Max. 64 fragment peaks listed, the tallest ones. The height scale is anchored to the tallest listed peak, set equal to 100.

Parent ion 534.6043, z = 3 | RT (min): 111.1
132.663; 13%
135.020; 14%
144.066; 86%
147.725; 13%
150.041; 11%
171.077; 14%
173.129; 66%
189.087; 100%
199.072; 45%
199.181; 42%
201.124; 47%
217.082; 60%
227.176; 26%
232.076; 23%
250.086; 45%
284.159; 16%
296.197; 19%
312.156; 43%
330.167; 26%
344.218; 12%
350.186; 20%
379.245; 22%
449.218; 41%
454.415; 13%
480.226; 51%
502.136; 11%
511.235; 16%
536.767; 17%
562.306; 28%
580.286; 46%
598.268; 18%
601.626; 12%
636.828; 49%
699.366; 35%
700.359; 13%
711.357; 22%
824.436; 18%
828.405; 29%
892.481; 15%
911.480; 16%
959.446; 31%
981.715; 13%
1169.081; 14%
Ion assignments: IS-CO internal (173.129), a2 (189.087), b2-H2O (199.072), LI-CO internal (199.181), IS internal (201.124), b2 (217.082), LI internal (227.176), y2-H2O (232.076), y2 (250.086), b3-H2O (312.156), b3 (330.167), y6²⁺ (350.186), HLK internal (379.245), y4 (449.218), y8²⁺ (480.226), LMEH internal (511.235), y9²⁺ (536.767), y5 (562.306), y10²⁺ (580.286), y11²⁺ (636.828), y6 (699.366), y7 (828.405), y8 (959.446)
Peptide matches:
1. DTLISLMEHLKAC(cam)A [0.99]
Modifications: carbamidomethylation on C13 | Molecular formula: C68H116N18O22S2 | Monoisotopic mass: 1600.7953 Da | Precursor error: -2.6 ppm | Intensity explained: 71% | Bond coverage: 10 of 13 | Observed mass: 1600.791 Da | Order not fixed by the main ion series: D1-T2, K11-A12, C13-A14

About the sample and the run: Enzymatic digestion was performed using Asp-N. Mass spectrometer: Orbitrap Exploris 480. Fragmentation method: HCD.